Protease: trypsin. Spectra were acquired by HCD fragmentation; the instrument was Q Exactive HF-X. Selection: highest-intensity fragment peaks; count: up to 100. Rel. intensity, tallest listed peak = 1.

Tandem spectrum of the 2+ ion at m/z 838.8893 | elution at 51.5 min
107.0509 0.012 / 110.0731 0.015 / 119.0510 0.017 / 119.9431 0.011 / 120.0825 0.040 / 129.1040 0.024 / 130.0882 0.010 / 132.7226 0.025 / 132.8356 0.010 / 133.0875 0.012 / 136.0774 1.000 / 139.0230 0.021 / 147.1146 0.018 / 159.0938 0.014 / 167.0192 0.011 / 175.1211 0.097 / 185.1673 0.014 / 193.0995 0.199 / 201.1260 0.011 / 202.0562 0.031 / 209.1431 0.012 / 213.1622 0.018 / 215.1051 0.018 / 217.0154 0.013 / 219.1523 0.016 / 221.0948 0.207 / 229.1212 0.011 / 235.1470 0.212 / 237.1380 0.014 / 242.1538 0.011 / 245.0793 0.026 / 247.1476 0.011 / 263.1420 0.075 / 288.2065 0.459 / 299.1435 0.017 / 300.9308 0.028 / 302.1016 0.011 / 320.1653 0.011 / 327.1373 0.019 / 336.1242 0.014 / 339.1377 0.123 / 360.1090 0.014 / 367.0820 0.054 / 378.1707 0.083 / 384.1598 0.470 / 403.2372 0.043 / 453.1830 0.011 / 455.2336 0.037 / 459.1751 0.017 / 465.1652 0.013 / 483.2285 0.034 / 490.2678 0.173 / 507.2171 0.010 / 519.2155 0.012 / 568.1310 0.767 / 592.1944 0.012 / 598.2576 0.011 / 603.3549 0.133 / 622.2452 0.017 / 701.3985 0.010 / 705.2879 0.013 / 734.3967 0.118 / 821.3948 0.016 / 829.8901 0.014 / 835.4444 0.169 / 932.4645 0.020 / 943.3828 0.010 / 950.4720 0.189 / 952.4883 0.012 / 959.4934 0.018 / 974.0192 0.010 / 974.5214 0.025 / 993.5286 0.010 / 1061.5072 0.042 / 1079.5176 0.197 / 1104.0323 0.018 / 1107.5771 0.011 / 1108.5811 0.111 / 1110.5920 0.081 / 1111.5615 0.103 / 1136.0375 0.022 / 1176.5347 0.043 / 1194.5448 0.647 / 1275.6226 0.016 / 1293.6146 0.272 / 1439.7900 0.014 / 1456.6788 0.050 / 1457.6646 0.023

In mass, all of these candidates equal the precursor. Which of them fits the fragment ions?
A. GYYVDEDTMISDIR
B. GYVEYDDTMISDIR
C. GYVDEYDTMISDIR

Answer: A, GYYVDEDTMISDIR.

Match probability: 0.99
Peak labels:
  136.08 immonium Y
  175.12 y1
  193.10 a2
  201.13 int IS
  215.11 int VD
  221.09 b2
  229.12 int DI
  235.15 int YV-CO
  245.08 int DE
  263.14 int YV
  288.21 y2
  299.14 int YY-CO
  327.14 int YY
  360.11 int DED
  378.17 int YVD
  384.16 b3
  403.24 y3
  455.23 a4
  459.18 int VDED
  483.23 b4
  490.27 y4
  507.22 int YVDE
  598.26 b5
  603.35 y5
  734.40 y6
  829.89 p-H2O++
  835.44 y7
  932.46 y8-H2O
  943.38 b8
  950.47 y8
  1061.51 y9-H2O
  1079.52 y9
  1176.53 y10-H2O
  1194.54 y10
  1293.61 y11
  1456.68 y12